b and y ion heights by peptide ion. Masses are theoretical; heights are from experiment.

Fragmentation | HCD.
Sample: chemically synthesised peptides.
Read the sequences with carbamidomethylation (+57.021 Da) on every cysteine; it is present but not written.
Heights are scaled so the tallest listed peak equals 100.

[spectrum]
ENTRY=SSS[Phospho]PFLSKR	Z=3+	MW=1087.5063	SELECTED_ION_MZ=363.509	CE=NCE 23
n;Product m/z;INTENSITY;Ion
1;175.071;25;b2
2;175.119;11;y1
3;195.627;5;y3(2+)
4;252.169;7;y4(2+)
5;303.214;6;y2
6;325.703;8;y5(2+)
7;342.070;4;b3
8;374.229;100;y6(2+)
9;390.246;41;y3
10;457.728;29;y7(2+)
11;501.244;13;y8(2+)
12;503.330;41;y4
13;586.191;4;b5
14;650.398;17;y5
15;747.451;7;y6

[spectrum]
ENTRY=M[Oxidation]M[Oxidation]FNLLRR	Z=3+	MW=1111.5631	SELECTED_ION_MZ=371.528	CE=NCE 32
n;Product m/z;INTENSITY;Ion
1;175.119;34;y1
2;222.656;5;y3(2+)
3;279.198;22;y4(2+)
4;295.078;15;b2
5;331.220;3;y2
6;336.219;49;y5(2+)
7;409.753;70;y6(2+)
8;442.146;4;b3
9;444.304;8;y3
10;483.271;8;y7(2+)
11;557.388;7;y4
12;671.431;100;y5
13;818.500;45;y6

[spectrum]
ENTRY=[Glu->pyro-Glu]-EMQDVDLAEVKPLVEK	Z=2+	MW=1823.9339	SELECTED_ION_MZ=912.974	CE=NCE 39
n;Product m/z;INTENSITY;Ion
1;147.113;15;y1
2;243.080;34;b2
3;276.155;18;y2
4;371.138;96;b3
5;375.224;24;y3
6;486.165;100;b4
7;488.308;6;y4
8;506.806;2;y9(2+)
9;585.234;24;b5
10;585.361;85;y5
11;700.261;8;b6
12;713.456;17;y6
13;812.524;7;y7
14;813.345;2;b7
15;941.567;6;y8
16;1012.604;7;y9
17;1125.688;2;y10
18;1240.715;6;y11

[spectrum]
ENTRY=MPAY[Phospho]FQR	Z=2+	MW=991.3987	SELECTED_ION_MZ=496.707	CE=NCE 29
n;Product m/z;INTENSITY;Ion
1;175.119;4;y1
2;229.101;2;b2
3;300.138;2;b3
4;303.178;1;y2
5;382.660;2;y5(2+)
6;431.186;100;y6(2+)
7;450.246;4;y3
8;543.167;1;b4
9;693.276;10;y4
10;764.313;27;y5
11;861.365;38;y6

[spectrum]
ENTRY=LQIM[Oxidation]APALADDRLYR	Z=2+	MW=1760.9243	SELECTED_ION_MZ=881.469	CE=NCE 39
n;Product m/z;INTENSITY;Ion
1;175.119;24;y1
2;242.150;100;b2
3;338.182;4;y2
4;355.234;14;b3
5;451.266;20;y3
6;502.269;2;b4
7;511.275;3;y8(2+)
8;546.793;2;y9(2+)
9;573.307;2;b5
10;595.320;19;y10(2+)
11;607.367;20;y4
12;630.838;8;y11(2+)
13;722.394;9;y5
14;908.458;2;y7
15;1155.571;2;b11
16;1189.632;4;y10
17;1260.670;1;y11

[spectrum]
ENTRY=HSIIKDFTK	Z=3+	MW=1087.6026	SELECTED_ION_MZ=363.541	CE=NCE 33
n;Product m/z;INTENSITY;Ion
1;147.113;43;y1
2;225.098;100;b2
3;248.160;42;y2
4;338.182;72;b3
5;347.698;9;b6(2+)
6;376.221;1;y6(2+)
7;395.229;24;y3
8;421.232;3;b7(2+)
9;451.266;17;b4
10;476.279;2;y8(2+)
11;510.256;39;y4
12;579.361;3;b5
13;638.351;16;y5
14;694.388;1;b6
15;751.435;6;y6